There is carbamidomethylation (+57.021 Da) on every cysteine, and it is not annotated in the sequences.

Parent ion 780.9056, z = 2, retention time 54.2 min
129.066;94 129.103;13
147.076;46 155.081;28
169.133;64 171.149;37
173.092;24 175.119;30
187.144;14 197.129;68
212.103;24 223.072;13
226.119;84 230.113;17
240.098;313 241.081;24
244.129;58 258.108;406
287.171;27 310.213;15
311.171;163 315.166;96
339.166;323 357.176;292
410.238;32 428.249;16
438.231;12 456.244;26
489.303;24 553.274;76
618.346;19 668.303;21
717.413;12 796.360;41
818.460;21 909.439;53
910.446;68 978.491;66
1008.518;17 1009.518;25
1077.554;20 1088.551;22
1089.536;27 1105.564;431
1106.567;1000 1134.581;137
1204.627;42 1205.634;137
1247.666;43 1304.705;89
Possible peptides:
1. EQVVPVIQDTYNR	75%
2. EQVVPVLQDTYNR	25%
Fragment assignments, assuming the first: 169.133 -> internal-VP-CO, 175.119 -> y1, 197.129 -> internal-VP, 230.113 -> a2, 240.098 -> b2-H2O, 241.081 -> b2-NH3, 258.108 -> b2, 310.213 -> internal-PVI, 339.166 -> b3-H2O, 357.176 -> b3, 438.231 -> b4-H2O, 456.244 -> b4, 553.274 -> y4, 668.303 -> y5, 796.360 -> y6, 909.439 -> y7, 1105.564 -> y9, 1204.627 -> y10
Likely also present: ATAAIGVCTVEGATLK (2+, m/z 781.41): 173.092 -> b2, 244.129 -> b3, 315.166 -> b4, 428.249 -> b5, 489.303 -> y5, 618.346 -> y6, 717.413 -> y7, 818.460 -> y8, 978.491 -> y9, 1077.554 -> y10, 1134.581 -> y11, 1247.666 -> y12

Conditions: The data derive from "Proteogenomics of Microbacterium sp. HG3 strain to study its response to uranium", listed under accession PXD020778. In terms of species, the sample is from Microbacterium sp. The peptides come from proteins digested with trypsin. MS instrument: Q Exactive HF.